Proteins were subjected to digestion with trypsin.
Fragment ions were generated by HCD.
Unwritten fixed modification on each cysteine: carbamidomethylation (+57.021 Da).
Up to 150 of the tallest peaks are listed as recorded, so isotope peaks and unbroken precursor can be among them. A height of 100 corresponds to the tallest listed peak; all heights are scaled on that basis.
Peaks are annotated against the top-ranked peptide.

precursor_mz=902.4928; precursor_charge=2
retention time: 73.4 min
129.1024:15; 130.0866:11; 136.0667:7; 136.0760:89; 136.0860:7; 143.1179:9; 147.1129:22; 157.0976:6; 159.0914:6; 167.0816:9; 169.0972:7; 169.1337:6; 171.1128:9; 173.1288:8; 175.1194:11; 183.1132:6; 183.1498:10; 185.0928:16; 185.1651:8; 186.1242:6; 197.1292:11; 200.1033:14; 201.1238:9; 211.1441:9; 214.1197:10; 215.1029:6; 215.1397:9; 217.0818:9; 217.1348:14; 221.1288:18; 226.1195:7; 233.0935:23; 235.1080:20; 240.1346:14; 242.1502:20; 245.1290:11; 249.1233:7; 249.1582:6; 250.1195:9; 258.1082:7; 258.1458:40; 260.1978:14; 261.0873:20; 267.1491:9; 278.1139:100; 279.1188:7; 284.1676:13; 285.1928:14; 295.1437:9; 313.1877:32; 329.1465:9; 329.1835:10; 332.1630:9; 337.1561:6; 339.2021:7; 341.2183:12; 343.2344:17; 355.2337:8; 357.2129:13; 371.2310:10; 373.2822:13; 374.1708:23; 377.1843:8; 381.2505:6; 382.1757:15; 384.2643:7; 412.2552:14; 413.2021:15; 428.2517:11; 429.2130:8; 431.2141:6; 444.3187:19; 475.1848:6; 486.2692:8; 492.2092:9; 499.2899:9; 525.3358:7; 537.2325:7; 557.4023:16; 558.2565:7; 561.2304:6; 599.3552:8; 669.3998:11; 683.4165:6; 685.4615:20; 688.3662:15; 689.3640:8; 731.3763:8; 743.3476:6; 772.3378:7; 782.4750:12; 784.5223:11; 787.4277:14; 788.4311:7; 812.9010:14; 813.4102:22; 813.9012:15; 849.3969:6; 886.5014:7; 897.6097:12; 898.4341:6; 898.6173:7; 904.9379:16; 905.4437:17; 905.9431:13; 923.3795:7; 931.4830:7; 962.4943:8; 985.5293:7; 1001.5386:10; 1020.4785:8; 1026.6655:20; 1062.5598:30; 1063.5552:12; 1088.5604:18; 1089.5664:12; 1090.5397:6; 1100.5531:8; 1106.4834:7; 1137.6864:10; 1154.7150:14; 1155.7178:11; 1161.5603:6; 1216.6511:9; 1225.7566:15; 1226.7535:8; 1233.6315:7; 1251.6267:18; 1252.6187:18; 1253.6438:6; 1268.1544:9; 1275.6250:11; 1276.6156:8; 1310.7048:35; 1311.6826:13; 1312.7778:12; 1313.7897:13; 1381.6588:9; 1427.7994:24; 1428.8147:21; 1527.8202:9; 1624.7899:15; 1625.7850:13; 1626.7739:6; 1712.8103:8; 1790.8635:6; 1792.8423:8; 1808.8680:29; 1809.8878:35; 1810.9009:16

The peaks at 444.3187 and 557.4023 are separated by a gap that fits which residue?
The two peaks differ by 113.0836; this matches leucine or isoleucine (L/I), residue mass 113.0841.

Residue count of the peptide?
The peptide has 16 residues.

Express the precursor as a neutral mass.
By the relation M = (m/z − 1.00728) × 2, M is 1802.971 Da.

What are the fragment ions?
147.1129 [y1 +K] | 260.1978 [y2 +I] | 373.2822 [y3 +L] | 444.3187 [y4 +A] | 557.4023 [y5 +L] | 685.4615 [y6 +Q] | 784.5223 [y7 +V] | 897.6097 [y8 +L] | 1026.6655 [y9 +E] | 1154.7150 [y10 +Q] | 1225.7566 [y11 +A] | 1312.7778 [y12 +S] | 1427.7994 [y13 +D] | 278.1139 [b2 +YN] | 377.1843 [b3 +V] | 492.2092 [b4 +D] | 1020.4785 [b9] | 129.1024 [y1-H2O] | 130.0866 [y1-NH3] | 1137.6864 [y10-NH3] | 261.0873 [b2-NH3] | 475.1848 [b4-NH3] | 561.2304 [b5-H2O] | 250.1195 [a2] | 313.1877 [int(QLA)] | 329.1465 [int(NVD)] | 341.2183 [int(LVQ)] | 412.2552 [int(VQLA)] | 136.0760 [imm(Y)] | 279.1188 [b2 isotope] | 898.6173 [y8 isotope] | 1155.7178 [y10 isotope] | 1226.7535 [y11 isotope] | 1313.7897 [y12 isotope] | 1428.8147 [y13 isotope]

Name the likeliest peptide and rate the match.
YNVDSAQELVQLALIK, strong

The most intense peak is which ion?
That peak, m/z 278.1139, is b2: the first 2 residues (YN), charge 1+.

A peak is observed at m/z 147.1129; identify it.
At m/z 147.1129 the ion is y1, which denotes the last residue (K), charge 1+.